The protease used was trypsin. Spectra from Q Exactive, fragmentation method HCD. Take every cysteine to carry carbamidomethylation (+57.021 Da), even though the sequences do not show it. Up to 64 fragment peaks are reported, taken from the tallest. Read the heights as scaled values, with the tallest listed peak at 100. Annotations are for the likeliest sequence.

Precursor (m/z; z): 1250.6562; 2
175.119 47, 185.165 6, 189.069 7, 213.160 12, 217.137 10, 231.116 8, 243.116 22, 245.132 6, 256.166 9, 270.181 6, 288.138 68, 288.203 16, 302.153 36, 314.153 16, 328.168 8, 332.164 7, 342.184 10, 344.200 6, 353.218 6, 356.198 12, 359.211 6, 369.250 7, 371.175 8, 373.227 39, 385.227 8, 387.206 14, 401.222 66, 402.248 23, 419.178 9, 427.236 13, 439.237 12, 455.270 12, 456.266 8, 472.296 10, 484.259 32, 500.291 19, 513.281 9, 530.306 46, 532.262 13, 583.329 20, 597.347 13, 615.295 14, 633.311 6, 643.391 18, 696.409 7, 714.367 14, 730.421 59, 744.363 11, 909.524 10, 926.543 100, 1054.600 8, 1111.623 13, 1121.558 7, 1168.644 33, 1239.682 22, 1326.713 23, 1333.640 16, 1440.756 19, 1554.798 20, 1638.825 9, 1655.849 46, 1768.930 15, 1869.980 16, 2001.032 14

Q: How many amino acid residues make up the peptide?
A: Its length is 24 residues.

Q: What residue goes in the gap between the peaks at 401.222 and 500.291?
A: The two peaks differ by 99.069; this matches valine (V), residue mass 99.068.

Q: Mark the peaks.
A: y1 +R 175.119, y2 +I 288.203, y3 +N 402.248, y4 +Q 530.306, y5 +I 643.391, y6 +S 730.421, y8 +PV 926.543, y9 +Q 1054.600, y10 +G 1111.623, y11 +G 1168.644, y12 +A 1239.682, y13 +S 1326.713, y14 +N 1440.756, y15 +N 1554.798, y16 +T 1655.849, y17 +I 1768.930, y18 +T 1869.980, y19 +M 2001.032, b3 +VGM 288.138, b4 +I 401.222, b5 +V 500.291, y4-NH3 513.281, y8-NH3 909.524, y16-NH3 1638.825, b7-H2O 714.367, a4 373.227, a5 472.296, internal IV-CO 185.165, internal GM 189.069, internal IV 213.160, internal MI-CO 217.137, internal VM 231.116, internal MI 245.132, internal GMI 302.153, internal VMT-H2O 314.153, internal VMT 332.164, internal MIV 344.200

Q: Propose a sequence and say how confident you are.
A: VGMIVMTITNNSAGGQPVSIQNIR
Conf.: near certain

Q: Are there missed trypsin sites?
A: None present.

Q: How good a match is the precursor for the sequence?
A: Against the calculated m/z of 1250.6542, the error is +1.6 ppm.

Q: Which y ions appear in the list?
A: y1, y2, y3, y4, y5, y6, y8, y9, y10, y11, y12, y13, y14, y15, y16, y17, y18 and y19.

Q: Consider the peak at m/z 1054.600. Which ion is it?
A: Peak at m/z 1054.600, assigned y9: the last 9 residues (QPVSIQNIR), charge 1+.